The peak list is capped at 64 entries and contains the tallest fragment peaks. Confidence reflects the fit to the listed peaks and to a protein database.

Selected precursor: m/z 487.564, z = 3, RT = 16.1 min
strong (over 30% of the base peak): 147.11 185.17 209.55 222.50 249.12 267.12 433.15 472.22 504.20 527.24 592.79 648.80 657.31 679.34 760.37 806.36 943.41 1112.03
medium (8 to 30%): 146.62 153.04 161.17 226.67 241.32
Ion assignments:
mz,ion
592.79,y10²⁺
806.36,y7
657.31,y11²⁺
249.12,a2
943.41,y8
472.22,y8²⁺
648.80,y11-NH3²⁺
147.11,y1
527.24,y9-H2O²⁺
Rank 1: FELQHGSDEDRK
How sure: 0.90
Mods: none
Theoretical neutral mass: 1459.6692 Da
Explained intensity: 51%
Backbone bonds with an ion: 5 of 11
Observed mass: 1459.670 Da

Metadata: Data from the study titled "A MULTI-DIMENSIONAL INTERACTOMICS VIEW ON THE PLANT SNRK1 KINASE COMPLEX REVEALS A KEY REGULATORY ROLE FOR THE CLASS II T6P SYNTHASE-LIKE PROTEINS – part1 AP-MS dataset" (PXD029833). The sample was prepared from Arabidopsis thaliana. Digestion was done with trypsin.